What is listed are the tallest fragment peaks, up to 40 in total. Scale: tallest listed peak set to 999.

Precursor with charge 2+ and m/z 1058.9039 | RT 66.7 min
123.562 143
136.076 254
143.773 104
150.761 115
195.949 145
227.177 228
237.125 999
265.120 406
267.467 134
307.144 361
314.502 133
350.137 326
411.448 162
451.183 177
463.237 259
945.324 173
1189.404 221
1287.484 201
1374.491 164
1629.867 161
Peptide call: TYADYESVNEC[+119.0041]MEGVC[+57.0215]K 0.40
Precursor neutral mass: 2115.793 Da
Ions assigned: 237.13 (a2), 265.12 (b2), 307.14 (y2), 350.14 (YAD internal), 463.24 (y4), 136.08 (immonium Y), 1287.48 (y10), 451.18 (b4), 945.32 (y7), 1374.49 (y11)

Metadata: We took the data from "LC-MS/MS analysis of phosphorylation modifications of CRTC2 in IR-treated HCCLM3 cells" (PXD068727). The sample was prepared from Homo sapiens. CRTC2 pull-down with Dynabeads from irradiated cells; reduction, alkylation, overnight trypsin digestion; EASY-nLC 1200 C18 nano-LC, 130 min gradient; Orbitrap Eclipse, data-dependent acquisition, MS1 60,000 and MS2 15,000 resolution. The sample: strain: HCCLM3; material: cells; treatment: ionizing irradiation; extract: CRTC2 pull-down, tryptic digest. Digestion of the proteins employed trypsin. Fragment spectra were generated by HCD and measured on Orbitrap Eclipse.